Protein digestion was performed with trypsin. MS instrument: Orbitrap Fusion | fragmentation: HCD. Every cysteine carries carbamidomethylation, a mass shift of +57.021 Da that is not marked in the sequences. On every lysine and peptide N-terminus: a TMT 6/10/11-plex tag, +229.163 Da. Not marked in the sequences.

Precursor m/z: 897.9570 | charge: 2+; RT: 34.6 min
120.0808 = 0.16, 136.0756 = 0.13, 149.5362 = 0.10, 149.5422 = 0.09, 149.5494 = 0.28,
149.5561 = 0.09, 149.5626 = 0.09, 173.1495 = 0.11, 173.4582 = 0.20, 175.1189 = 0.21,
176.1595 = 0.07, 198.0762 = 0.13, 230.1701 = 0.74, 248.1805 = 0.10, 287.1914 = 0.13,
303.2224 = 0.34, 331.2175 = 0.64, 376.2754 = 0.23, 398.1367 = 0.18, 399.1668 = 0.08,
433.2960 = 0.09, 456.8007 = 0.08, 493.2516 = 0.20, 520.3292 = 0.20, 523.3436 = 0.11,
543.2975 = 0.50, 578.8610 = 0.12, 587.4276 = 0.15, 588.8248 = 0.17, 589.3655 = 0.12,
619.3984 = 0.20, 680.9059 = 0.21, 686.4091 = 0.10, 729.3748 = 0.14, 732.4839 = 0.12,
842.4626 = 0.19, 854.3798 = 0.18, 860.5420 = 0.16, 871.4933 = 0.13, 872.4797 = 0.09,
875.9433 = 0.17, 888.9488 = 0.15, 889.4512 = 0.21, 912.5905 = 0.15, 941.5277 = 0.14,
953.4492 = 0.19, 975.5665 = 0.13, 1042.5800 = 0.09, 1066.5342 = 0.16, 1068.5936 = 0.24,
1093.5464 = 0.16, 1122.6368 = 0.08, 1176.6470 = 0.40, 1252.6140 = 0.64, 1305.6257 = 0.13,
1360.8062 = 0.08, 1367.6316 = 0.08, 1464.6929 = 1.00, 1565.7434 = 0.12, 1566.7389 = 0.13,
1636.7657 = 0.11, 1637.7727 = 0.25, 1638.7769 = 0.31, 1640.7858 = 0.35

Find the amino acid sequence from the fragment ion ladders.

From precursor m/z 897.9570 and charge 2+, the neutral mass comes to 1793.899 Da.

y series | from C-terminus | start H2O + H+ (19.018):
y1 175.1189: +156.1011 = R
y? 493.2516: +318.1327 = a gap of unknown composition
y? 854.3798: +361.1282 = a gap of unknown composition
y? 953.4492: +99.0694 = V
y? 1066.5342: +113.0850 = L/I
y? 1252.6140: +186.0798 = W
y? 1367.6316: +115.0176 = D
y? 1464.6929: +97.0613 = P
Subtracting the last y ion from MH+: 330.21 = T with the terminal +229.16

Take a proton (1.007) as the start and read the b series from the N-terminus:
b1 331.2175: +330.2102 = T with the terminal +229.16
b3 543.2975: +212.0800 = maybe D + P; order not shown
b4 729.3748: +186.0773 = W
b5 842.4626: +113.0878 = L/I
b6 941.5277: +99.0651 = V
b7 1042.5800: +101.0523 = T

Joining the ladders at b 1042.5800 and y 493.2516: 260.08 = maybe E + M; order not shown

Combined: TPDWLVT<260.08><318.1327>R. These steps give only the mass of each gap. L = Leu or Ile.

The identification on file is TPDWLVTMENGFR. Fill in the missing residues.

ME accounts for the 260.08 gap (calc. 260.083).
NGF accounts for the 318.1327 gap (calc. 318.133).
Calculated mass 1793.897 Da; observed 1793.899 Da.

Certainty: 99%
Labelled peaks: immonium F 120.0808, y1 175.1189, cleaved tag 230.1701, a1 303.2224, b1 331.2175, PDW internal 399.1668, y4 493.2516, b3 543.2975, b4 729.3748, b5 842.4626, y7 854.3798, precursor-H2O++ 888.9488, precursor-H2O++ iso1 889.4512, b6 941.5277, y8 953.4492, b7 1042.5800, y9 1066.5342, y10 1252.6140, y11 1367.6316, y12 1464.6929
Probable second peptide in the scan: KPEVPFFGPLFDGAIVSGK/3 at m/z 898.20, with y1 376.2754, y2 433.2960, y3 520.3292, y4 619.3984, y5 732.4839, y7 860.5420, b4 912.5905, y8 975.5665, y9 1122.6368, b8 1360.8062